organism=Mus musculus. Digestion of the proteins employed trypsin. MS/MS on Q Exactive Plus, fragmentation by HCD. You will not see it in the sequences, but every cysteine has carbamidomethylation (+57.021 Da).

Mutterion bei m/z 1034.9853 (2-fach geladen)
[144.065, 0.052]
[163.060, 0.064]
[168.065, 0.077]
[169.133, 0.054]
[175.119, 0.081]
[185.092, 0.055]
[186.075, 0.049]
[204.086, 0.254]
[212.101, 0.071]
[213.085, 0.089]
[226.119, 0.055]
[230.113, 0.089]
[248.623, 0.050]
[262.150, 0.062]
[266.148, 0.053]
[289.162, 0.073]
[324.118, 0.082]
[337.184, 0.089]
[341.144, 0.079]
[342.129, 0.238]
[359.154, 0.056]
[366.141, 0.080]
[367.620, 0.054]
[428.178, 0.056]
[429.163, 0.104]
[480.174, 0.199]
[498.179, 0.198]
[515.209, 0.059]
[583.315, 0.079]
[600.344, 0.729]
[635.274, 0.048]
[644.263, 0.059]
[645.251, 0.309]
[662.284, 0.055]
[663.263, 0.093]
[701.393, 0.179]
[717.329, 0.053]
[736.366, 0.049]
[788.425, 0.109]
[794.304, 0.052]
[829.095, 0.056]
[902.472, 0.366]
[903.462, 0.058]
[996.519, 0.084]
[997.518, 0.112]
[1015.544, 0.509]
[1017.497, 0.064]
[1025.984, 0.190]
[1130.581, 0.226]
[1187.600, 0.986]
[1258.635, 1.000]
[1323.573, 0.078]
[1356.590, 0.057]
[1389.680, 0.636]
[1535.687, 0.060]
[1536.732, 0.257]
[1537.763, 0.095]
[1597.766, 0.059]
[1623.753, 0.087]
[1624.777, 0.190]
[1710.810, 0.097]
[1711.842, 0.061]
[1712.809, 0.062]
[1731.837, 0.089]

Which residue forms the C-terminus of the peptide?
It is arginine (R).

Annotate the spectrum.
175.119,y1
212.101,b2-H2O
213.085,b2-NH3
230.113,b2
289.162,y2
341.144,b3-H2O
342.129,b3-NH3
359.154,b3
428.178,b4-H2O
429.163,b4-NH3
515.209,b5-H2O
583.315,y5-NH3
600.344,y5
662.284,b6-H2O
663.263,b6-NH3
701.393,y6
788.425,y7
794.304,b7-NH3
902.472,y8
1015.544,y9
1025.984,prec-H2O(2+)
1130.581,y10
1187.600,y11
1258.635,y12
1389.680,y13
1536.732,y14
1710.810,y16

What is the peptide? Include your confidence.
QTESSFMAGDINSTPTLNR
Confidence: almost certain

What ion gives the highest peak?
m/z 1258.635 represents y12, namely the last 12 residues (AGDINSTPTLNR), charge 1+.